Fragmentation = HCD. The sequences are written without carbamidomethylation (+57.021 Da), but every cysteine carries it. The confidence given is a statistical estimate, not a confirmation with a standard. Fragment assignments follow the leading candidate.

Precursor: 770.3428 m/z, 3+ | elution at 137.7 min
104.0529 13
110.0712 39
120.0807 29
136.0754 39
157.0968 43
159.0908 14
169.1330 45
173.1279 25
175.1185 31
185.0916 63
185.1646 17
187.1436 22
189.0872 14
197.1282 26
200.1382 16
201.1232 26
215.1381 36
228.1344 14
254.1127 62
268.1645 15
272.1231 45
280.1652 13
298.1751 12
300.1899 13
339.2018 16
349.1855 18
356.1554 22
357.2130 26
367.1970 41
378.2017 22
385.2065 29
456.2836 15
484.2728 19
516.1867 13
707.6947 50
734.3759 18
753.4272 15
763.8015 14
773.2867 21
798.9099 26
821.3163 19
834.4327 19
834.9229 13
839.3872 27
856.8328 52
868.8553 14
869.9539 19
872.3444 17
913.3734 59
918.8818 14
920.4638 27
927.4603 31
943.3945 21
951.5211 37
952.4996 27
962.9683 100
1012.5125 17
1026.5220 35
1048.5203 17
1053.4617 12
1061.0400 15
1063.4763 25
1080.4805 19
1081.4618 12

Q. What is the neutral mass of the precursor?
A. With 1.00728 as the proton mass, (m/z − 1.00728) × 3 = 2308.007 Da.

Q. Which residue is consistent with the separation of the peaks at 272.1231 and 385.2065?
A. The residue matching the gap of 113.0834 is leucine or isoleucine (L/I), residue mass 113.0841.

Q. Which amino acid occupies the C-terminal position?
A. The residue is alanine (A).

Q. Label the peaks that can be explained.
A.
y3+	356.1554
y4+	516.1867
y6+	773.2867
y8+	943.3945
y13++	763.8015
y14++	821.3163
y15++	856.8328
y16++	913.3734
b2+	185.0916
b3+	272.1231
b4+	385.2065
b5+	484.2728
b3-H2O+	254.1127
b4-H2O+	367.1970
a2+	157.0968
a4+	357.2130
a5+	456.2836
internal PSI-H2O	280.1652
internal PSI	298.1751
internal SIV	300.1899
immonium M	104.0529
immonium H	110.0712

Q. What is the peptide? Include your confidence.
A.
  SPSIVLADADMEHAVEQCHEA: confident

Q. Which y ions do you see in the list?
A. y3, y4, y6, y8, y13, y14, y15 and y16.